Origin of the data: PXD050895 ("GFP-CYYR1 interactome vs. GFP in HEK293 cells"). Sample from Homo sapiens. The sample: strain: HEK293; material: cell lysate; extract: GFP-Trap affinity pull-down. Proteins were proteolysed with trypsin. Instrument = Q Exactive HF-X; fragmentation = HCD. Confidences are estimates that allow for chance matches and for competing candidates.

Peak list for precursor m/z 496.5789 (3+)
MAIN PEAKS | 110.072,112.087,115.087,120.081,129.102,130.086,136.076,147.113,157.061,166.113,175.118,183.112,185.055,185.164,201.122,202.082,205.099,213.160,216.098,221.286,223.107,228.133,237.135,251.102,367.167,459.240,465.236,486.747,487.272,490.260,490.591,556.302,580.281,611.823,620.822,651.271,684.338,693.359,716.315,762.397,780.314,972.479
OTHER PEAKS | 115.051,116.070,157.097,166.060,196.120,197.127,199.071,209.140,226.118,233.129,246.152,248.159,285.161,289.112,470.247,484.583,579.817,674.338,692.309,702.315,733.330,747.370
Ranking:
1. SNSQVPQQSHFTK - 99%
Modified residues: none
Formula: C63H98N20O22
Theoretical neutral mass: 1486.7165 Da
Intensity explained: 27%
Species: Homo sapiens
Observed mass: 1486.715 Da
Order taken from the database: S1-N2, Q4-V5, P6-Q7, Q8-F11
Fragment assignments:
- 147.11: y1
- 248.16: y2
- 747.37: y6
- 972.48: y8
- 486.75: y8^2
- 202.08: b2
- 289.11: b3
- 129.10: y1-H2O
- 130.09: y1-NH3
- 116.07: y2-NH3^2
- 185.06: b2-NH3
- 110.07: imm H
- 120.08: imm F